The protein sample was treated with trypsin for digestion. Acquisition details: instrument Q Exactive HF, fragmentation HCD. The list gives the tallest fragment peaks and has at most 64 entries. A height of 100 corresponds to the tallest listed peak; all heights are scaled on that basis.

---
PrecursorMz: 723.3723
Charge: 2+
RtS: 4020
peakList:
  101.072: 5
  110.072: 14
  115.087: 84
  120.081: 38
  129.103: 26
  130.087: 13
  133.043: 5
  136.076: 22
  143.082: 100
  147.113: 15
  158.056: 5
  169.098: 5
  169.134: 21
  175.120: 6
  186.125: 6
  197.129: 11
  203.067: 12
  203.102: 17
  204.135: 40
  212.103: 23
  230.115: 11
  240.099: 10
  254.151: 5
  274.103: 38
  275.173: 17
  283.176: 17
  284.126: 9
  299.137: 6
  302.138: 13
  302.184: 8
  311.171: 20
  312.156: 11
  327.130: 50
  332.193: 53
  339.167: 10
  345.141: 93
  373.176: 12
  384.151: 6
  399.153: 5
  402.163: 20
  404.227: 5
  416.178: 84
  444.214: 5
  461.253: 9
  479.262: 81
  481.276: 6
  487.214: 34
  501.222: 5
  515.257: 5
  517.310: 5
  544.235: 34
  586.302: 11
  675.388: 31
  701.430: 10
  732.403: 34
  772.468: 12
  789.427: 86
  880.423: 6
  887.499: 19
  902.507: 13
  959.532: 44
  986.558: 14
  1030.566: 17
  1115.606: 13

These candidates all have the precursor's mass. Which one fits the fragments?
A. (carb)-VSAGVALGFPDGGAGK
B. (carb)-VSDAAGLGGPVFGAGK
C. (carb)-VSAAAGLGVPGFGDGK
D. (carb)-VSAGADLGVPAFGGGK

B, i.e. (carb)-VSDAAGLGGPVFGAGK.

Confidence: 90%
Fragment matches: {"143.08": "b1", "345.14": "b3", "789.43": "y9", "115.09": "a1", "416.18": "b4", "479.26": "y5", "332.19": "y4", "327.13": "b3-H2O", "959.53": "y11", "204.14": "y2", "274.10": "internal SDA", "120.08": "immonium F", "544.24": "b6", "732.40": "y8", "487.21": "b5", "675.39": "y7", "129.10": "y1-H2O", "212.10": "b2-H2O", "169.13": "internal PV-CO", "311.17": "internal GGPV", "1030.57": "y12", "275.17": "y3", "147.11": "y1", "130.09": "y1-NH3", "902.51": "y10", "203.07": "internal SD", "230.12": "b2", "197.13": "internal PV", "186.13": "y2-H2O", "254.15": "internal GPV"}